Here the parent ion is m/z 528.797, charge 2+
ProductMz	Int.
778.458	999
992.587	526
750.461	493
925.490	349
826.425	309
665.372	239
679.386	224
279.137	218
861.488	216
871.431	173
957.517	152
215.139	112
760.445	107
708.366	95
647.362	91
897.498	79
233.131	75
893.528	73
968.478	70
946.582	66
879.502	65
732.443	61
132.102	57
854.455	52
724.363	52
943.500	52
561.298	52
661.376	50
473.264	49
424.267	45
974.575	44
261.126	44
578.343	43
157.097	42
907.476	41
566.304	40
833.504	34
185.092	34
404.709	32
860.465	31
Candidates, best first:
* VPRAPGSLM(+15.99)I, firm
Modifications: oxidation on M9
Calculated mass: 1055.5798 Da
Explained intensity: 60%
Bonds covered: 7 of 9
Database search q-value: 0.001
Protein match: Protein KHNYN (KHNYN, O15037)
Organism: Homo sapiens
Precursor neutral mass: 1055.579 Da
Order not fixed by the main ion series: R3-A4, P5-G6
What each peak is: [(132.102, "y1+"), (215.139, "y2-CH4SO+"), (261.126, "y2-H2O+"), (279.137, "y2+"), (424.267, "b4+"), (566.304, "internal-PRAPGS"), (578.343, "b6+"), (647.362, "b7-H2O+"), (665.372, "b7+"), (750.461, "a8+"), (760.445, "b8-H2O+"), (778.458, "b8+"), (860.465, "y8+"), (861.488, "b9-CH4SO+"), (897.498, "a9+"), (907.476, "b9-H2O+"), (925.490, "b9+"), (957.517, "y9+")]

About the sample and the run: Source organism: Homo sapiens. The sample: strain: C1R.B*07:02; material: B-lymphoblastoid cells; genotype: transfected with HLA-B*07:02; treatment: uninfected; extract: HLA class I peptides immunopurified with W6/32 antibody; fraction: pool 1. No protease was used to prepare these peptides. Tandem mass spectra were obtained on Q Exactive.